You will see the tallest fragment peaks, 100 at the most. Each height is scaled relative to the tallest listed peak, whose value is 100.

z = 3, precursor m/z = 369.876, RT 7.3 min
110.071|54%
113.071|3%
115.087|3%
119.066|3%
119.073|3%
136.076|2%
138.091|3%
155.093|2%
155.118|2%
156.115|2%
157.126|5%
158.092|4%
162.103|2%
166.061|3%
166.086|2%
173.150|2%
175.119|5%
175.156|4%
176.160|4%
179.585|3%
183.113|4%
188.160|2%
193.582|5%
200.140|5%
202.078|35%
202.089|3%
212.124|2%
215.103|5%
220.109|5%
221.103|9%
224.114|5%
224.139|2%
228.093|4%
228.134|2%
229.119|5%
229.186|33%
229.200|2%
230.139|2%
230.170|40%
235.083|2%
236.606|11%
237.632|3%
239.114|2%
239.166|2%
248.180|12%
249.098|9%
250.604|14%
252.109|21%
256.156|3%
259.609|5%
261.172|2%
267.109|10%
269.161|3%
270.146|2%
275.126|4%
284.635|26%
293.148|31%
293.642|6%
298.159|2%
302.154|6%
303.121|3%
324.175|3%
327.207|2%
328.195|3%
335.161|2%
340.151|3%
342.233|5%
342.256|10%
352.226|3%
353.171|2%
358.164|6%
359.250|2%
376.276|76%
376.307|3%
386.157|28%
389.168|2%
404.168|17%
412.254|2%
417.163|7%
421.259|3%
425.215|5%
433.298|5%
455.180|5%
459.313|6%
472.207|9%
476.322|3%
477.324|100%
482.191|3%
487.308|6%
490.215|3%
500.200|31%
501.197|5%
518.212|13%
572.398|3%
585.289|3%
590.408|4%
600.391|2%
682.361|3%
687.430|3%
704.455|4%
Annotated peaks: y1 +K[+229.1629] (376.276); y2 +T (477.324); y2++ (239.166); y3 +I (590.408); y4 +N (704.455); y5++ +H (421.259); b2 +EH (267.109); b3 +H (404.168); b4 +N (518.212); b4++ (259.609); y1-NH3 (359.250); y2-H2O (459.313); y3-H2O (572.398); y4-NH3 (687.430); y5-H2O++ (412.254); b2-H2O (249.098); b3-H2O (386.157); b3-H2O++ (193.582); b4-H2O (500.200); b4-H2O++ (250.604); b6-NH3++ (358.164); a2 (239.114); a4 (490.215); int NI-CO (200.140); int HN-CO (224.114); int NI (228.134); int HN (252.109); int HH (275.126); int HHN (389.168); Imm-H (110.071); intact tag (230.170)
Candidate sequences:
#1 EHHNITK[+229.1629], fairly high, 95%
Mods: a TMT 6/10/11-plex tag on K7
Molecular formula: C45[13C]4H79N14[15N]O14
Protein match: Fe-S cluster assembly protein SufD (sufD, A0A411DU65)
Location: 66-72

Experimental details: The sample was obtained from Chryseobacterium sp. P567. Sample conditions: strain: WX1; material: cells; time: 24 h; medium: doxycycline degradation medium. Digestion was done with trypsin. Recorded with HCD fragmentation (instrument: Orbitrap Exploris 480).